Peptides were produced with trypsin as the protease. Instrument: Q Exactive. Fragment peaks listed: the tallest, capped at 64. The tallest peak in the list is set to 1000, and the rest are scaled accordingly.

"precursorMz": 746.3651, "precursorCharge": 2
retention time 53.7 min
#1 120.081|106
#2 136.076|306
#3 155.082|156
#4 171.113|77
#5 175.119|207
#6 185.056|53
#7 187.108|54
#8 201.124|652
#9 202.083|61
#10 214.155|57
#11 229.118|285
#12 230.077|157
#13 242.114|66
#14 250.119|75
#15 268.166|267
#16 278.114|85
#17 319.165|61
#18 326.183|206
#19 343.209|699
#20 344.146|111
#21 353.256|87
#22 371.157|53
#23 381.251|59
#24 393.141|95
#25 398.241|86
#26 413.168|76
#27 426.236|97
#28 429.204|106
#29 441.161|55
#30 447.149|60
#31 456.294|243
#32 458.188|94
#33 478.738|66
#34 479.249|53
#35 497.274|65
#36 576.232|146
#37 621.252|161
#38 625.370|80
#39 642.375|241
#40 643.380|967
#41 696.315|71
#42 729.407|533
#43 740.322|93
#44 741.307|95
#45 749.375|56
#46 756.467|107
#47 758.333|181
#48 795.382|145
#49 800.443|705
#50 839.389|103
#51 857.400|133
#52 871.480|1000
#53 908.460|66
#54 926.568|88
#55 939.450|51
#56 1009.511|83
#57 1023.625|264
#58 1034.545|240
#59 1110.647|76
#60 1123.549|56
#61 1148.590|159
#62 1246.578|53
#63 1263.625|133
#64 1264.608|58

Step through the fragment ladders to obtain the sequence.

Converting the precursor at m/z 746.3651 (2+) to neutral mass gives 1490.716 Da.

The y ladder begins at 19.018 (water plus a proton) and is read from the C-terminus:
y1 175.119: +156.101 = R
y3 343.209: +168.090 = a gap that could be A + P
y4 456.294: +113.085 = L/I
y5 642.375: +186.081 = W
y6 729.407: +87.032 = S
y7 800.443: +71.036 = A
y8 871.480: +71.037 = A
y9 1034.545: +163.065 = Y
y10 1148.590: +114.045 = N
y11 1263.625: +115.035 = D
MH+ - last y ion: 228.10 = a gap that could be D + L/I, or E + V, or M + P, or N + N

b ions: N-terminus first, starting mass one proton (1.007):
b2 229.118: +228.111 = a gap that could be D + L/I, or E + V, or M + P
b3 344.146: +115.028 = D
b4 458.188: +114.042 = N
b5 621.252: +163.064 = Y
b? 1246.578: +625.326 = unidentified residues
Difference between MH+ less water and the last b ion: 227.13 = a gap that could be A + R, or L/I + N, or Q + V

Across the two ladders, b 1246.578 to the complement of y 343.209: 97.06 = P
Across the two ladders, b 1246.578 to the complement of y 175.119: 71.03 = A

Reading, N- to C-terminus: [gap 228.111]DNYAASWLPAR (unresolved stretches are given as masses). L = Leu or Ile.

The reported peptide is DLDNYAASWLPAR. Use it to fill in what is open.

- DL: calculated 228.111, observed 228.111
The whole peptide comes to 1490.715 Da, against 1490.716 measured.

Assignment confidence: very high
Explained peaks:
y1	175.119
y3	343.209
y4	456.294
y5	642.375
y6	729.407
y7	800.443
y8	871.480
y9	1034.545
y10	1148.590
y11	1263.625
b2	229.118
b3	344.146
b4	458.188
b5	621.252
b11	1246.578
y3-17	326.183
b4-17	441.161
a2	201.124
internal-DN-28	202.083
internal-DN	230.077
internal-NY-28	250.119
internal-NY	278.114
internal-DNY	393.141
imm(Y)	136.076